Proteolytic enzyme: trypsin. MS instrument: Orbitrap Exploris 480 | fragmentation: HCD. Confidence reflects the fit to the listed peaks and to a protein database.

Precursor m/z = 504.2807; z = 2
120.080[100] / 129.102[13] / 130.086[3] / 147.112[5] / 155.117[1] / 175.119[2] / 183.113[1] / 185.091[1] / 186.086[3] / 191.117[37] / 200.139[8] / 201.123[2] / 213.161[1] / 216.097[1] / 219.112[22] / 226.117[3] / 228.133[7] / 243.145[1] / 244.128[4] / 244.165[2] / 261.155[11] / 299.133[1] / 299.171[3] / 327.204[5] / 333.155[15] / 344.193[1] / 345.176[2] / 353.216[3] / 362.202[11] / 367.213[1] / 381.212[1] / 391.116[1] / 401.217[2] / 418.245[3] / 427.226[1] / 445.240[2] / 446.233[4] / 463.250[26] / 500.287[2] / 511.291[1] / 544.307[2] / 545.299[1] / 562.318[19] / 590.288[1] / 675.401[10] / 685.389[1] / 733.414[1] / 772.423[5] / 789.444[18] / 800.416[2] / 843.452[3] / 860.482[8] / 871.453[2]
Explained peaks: y1 = 147.11 | y2 = 261.16 | y3 = 362.20 | y4 = 463.25 | y5 = 562.32 | y6 = 675.40 | y7 = 789.44 | y8 = 860.48 | b2 = 219.11 | b3 = 333.16 | y1-H2O = 129.10 | y1-NH3 = 130.09 | y2-H2O = 243.15 | y2-NH3 = 244.13 | y3-H2O = 344.19 | y3-NH3 = 345.18 | y4-H2O = 445.24 | y5-H2O = 544.31 | y7-NH3 = 772.42 | a2 = 191.12 | int. VT-H2O = 183.11 | int. AN = 186.09 | int. NL-CO = 200.14 | int. VT = 201.12 | int. LV = 213.16 | int. TN = 216.10 | int. NL = 228.13 | int. ANL = 299.17 | int. NLV = 327.20 | immonium F = 120.08
Candidate: FANLVTTNK (0.90)
Formula: C45H74N12O14
Calculated mass: 1006.5447 Da
Error: +2.1 ppm
Intensity explained: 89%
Backbone bonds with an ion: 8 of 8
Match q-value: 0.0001
Precursor neutral mass: 1006.547 Da
Order not shown by the fragments: none